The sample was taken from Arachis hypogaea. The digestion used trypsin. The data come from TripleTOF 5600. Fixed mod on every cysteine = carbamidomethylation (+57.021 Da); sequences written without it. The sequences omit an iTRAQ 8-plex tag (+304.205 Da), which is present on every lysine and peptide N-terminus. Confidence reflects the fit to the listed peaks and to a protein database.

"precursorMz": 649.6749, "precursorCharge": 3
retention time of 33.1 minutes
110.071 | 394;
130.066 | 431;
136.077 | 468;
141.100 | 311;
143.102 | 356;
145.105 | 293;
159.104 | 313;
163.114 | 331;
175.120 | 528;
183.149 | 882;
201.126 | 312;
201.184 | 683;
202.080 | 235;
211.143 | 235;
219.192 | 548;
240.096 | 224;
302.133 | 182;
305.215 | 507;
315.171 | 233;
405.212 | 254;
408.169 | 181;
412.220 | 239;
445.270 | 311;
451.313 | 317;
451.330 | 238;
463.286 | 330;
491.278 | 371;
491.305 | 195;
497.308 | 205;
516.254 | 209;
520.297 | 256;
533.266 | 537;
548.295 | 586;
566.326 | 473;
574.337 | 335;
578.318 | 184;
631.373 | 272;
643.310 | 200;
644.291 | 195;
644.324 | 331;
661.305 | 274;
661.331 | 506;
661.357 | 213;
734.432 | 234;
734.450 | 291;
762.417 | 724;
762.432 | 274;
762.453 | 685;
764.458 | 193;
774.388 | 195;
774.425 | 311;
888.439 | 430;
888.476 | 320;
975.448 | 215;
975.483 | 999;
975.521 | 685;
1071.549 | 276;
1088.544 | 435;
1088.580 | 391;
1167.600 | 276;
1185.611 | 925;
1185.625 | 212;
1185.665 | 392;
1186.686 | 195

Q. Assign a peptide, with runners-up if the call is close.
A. WTGIPLSNLQQTER
ID confidence: confident, 99%

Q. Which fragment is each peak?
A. 175.120 (y_1) | 305.215 (tag ion) | 315.171 (internal LSN) | 405.212 (y_3) | 412.220 (internal PLSN) | 463.286 (a_1) | 491.305 (b_1) | 516.254 (y_4-NH3) | 533.266 (y_4) | 574.337 (b_2-H2O) | 631.373 (b_3-H2O) | 643.310 (y_5-H2O) | 644.291 (y_5-NH3) | 661.331 (y_5) | 734.450 (a_4) | 762.453 (b_4) | 774.425 (y_6) | 888.439 (y_7) | 975.483 (y_8) | 1071.549 (y_9-NH3) | 1088.580 (y_9) | 1167.600 (y_10-H2O) | 1185.625 (y_10)